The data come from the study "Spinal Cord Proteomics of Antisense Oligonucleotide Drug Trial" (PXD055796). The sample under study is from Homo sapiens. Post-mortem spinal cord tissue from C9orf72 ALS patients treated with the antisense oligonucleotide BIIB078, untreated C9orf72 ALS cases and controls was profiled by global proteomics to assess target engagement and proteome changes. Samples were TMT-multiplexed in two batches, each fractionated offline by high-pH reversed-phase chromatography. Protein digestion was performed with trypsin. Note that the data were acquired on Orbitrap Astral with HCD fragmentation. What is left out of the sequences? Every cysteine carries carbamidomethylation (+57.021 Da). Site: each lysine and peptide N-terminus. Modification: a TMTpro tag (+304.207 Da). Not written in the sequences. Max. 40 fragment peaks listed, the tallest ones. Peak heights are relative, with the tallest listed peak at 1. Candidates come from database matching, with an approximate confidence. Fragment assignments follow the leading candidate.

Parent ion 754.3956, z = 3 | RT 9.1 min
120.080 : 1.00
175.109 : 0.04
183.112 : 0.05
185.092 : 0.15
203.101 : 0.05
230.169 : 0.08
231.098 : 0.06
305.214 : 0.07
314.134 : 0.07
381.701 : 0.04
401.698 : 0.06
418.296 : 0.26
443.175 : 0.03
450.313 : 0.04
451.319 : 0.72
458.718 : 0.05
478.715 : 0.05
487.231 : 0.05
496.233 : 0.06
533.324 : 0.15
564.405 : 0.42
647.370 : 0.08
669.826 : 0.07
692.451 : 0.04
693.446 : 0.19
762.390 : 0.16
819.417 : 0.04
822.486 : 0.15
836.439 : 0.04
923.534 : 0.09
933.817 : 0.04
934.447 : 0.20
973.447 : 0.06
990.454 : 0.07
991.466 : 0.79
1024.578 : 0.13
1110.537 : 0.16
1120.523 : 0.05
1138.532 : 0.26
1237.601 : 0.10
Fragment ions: [(120.080, "imm(F)"), (175.109, "internal TT-CO"), (185.092, "internal TT-H2O"), (203.101, "internal TT"), (231.098, "internal TE"), (305.214, "tag ion"), (418.296, "b1+"), (451.319, "y1+"), (533.324, "b2+"), (564.405, "y2+"), (647.370, "b3+"), (693.446, "y3+"), (762.390, "b4+"), (819.417, "b5+"), (822.486, "y4+"), (923.534, "y5+"), (934.447, "b6+"), (973.447, "b7-H2O+"), (991.466, "b7+"), (1024.578, "y6+"), (1110.537, "a8+"), (1120.523, "b8-H2O+"), (1138.532, "b8+"), (1237.601, "b9+")]
ID: IDNDGDGFVTTEELK (prob. 99%)
Mods: only the fixed ones | Molecular formula: C86[13C]14H159N19[15N]4O35 | Monoisotopic mass: 2260.1720 Da | Matched intensity: 87% | Cleavages seen: 14 of 14 | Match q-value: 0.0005 | From protein: Reticulocalbin-1 (RCN1, Q15293) | Protein positions: 91-105 | Organism: Homo sapiens | Order not shown by the fragments: none